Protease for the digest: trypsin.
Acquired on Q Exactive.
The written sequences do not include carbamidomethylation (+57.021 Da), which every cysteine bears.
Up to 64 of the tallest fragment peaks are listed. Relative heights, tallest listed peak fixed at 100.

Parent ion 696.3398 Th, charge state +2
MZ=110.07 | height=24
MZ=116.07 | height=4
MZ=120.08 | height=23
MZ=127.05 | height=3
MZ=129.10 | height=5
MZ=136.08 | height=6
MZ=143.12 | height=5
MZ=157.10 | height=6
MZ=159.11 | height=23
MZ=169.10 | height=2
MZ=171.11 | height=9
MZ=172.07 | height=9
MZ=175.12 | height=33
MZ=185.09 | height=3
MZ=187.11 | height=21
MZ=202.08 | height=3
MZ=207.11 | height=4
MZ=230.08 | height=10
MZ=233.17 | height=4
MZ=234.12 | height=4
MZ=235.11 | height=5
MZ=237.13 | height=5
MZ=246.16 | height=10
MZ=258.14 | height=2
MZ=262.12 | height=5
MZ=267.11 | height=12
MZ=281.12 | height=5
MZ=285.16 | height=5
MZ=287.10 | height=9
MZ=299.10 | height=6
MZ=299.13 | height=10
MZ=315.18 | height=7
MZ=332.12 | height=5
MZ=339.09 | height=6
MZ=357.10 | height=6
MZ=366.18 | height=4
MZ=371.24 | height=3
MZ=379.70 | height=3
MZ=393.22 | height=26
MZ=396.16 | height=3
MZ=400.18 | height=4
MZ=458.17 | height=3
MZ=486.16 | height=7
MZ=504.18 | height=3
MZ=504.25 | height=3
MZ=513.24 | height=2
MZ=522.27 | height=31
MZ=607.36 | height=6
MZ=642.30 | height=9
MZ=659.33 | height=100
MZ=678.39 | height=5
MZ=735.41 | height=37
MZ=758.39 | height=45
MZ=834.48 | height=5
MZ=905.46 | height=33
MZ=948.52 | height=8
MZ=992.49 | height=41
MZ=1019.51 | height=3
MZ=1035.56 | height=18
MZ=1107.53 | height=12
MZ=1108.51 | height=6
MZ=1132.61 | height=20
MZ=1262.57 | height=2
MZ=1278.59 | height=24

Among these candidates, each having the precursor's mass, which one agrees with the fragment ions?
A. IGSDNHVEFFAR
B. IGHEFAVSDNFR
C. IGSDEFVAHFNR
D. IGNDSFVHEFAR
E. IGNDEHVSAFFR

D
Matches (b and y ions) = 8 for A, 3 for B, 5 for C, 14 for D and 7 for E.

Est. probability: 0.99
Fragment annotation:
imm H	110.07
imm F	120.08
a2	143.12
b2	171.11
int. GN	172.07
y1	175.12
int. ND-CO	202.08
int. SF-CO	207.11
int. ND	230.08
int. SF	235.11
int. VH	237.13
y2	246.16
int. HE	267.11
b3	285.16
int. GND	287.10
int. VHE	366.18
y6++	379.70
y3	393.22
b4	400.18
y4-H2O	504.25
int. FVHE	513.24
y4	522.27
y5-NH3	642.30
y5	659.33
y6	758.39
y7	905.46
y8	992.49
y9	1107.53
y11	1278.59
Probable co-eluting peptide: SVAPSNVGAGYVLR/2 at m/z 695.38, with b2 187.11, b3 258.14, y5 607.36, y6 678.39, y7 735.41, y8 834.48, y10 1035.56, y11 1132.61